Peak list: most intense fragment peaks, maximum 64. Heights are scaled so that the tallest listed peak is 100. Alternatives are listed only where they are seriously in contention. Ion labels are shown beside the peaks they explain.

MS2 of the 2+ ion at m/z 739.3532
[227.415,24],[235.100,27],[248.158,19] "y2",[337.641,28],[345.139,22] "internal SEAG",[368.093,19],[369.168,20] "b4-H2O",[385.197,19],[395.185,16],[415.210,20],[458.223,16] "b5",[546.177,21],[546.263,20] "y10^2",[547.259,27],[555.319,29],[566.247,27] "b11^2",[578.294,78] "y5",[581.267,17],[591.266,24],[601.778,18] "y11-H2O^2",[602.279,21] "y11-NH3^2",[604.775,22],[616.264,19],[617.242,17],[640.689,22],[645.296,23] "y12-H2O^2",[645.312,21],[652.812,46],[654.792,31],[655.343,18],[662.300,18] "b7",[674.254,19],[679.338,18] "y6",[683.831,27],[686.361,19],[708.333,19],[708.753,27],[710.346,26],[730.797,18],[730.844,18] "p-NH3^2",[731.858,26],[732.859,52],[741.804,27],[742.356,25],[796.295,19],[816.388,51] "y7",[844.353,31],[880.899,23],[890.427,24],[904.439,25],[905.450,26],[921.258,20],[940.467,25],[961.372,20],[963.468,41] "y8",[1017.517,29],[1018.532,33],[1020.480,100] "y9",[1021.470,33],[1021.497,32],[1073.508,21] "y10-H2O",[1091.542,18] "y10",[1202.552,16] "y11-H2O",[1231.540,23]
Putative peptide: GLSEAGFHTAC[+57.0215]VTK
Certainty: 99%
Mods: carbamidomethylation on C11; Elemental formula: C63H100N18O21S; Monoisotopic mass: 1476.7031 Da; Share of listed intensity explained: 34%; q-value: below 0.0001; Measured neutral mass: 1476.692 Da; Termini: one end was not made by the enzyme; Order not shown by the fragments: G1-E4, A10-C11, T13-K14

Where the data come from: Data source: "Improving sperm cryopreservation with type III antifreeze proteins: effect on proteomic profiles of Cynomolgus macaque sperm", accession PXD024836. Conditions of this sample: organism: Macaca fascicularis; material: sperm. The digest was prepared with trypsin. MS/MS acquired on timsTOF Pro.